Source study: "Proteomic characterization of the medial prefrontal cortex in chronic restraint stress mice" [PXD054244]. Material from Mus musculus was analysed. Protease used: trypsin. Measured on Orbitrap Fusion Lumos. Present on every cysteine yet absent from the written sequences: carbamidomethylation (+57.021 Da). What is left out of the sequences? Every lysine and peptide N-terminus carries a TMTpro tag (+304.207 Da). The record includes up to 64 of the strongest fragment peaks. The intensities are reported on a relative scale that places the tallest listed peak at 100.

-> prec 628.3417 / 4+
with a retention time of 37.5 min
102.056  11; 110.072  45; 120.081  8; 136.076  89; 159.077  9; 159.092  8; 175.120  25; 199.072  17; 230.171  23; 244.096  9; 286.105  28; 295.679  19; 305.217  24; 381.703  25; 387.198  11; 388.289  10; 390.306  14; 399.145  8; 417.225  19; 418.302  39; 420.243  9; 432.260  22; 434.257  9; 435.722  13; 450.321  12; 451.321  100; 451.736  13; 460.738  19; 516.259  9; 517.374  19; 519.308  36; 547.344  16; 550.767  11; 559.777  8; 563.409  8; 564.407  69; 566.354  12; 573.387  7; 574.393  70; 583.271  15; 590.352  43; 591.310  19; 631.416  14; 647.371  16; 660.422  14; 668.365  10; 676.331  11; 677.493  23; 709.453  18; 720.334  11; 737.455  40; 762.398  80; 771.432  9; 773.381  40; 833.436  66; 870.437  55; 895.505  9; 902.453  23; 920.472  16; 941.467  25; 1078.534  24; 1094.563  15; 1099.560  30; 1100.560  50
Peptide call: IVGYIACTHLHAPPEDSAVR
ID confidence: 0.90
Modifications: only the fixed ones
Chemical formula: C105[13C]7H177N29[15N]2O32S
Theoretical neutral mass: 2509.3072 Da
Explained intensity: 37%
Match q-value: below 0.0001
Organism: Mus musculus
Measured neutral mass: 2509.338 Da
Residues the ladder does not order: I5-L10, E15-D16, S17-V19
Peaks accounted for: 175.12 = y1 +R, 432.26 = y4 +SAV, 676.33 = y6 +ED, 773.38 = y7 +P, 387.20 = y7 2+, 870.44 = y8 +P, 435.72 = y8 2+, 941.47 = y9 +A, 1078.53 = y10 +H, 418.30 = b1 +I, 517.37 = b2 +V, 574.39 = b3 +G, 737.46 = b4 +Y, 390.31 = a1, 399.15 = internal CTH, 102.06 = imm E, 110.07 = imm H, 136.08 = imm Y, 305.22 = whole tag
Looks chimeric with: DVAGDASESALLK, charge 3, m/z 628.69; its peaks: 451.32 = y1, 564.41 = y2, 590.35 = b3, 647.37 = b4, 677.49 = y3, 762.40 = b5, 833.44 = b6, 920.47 = b7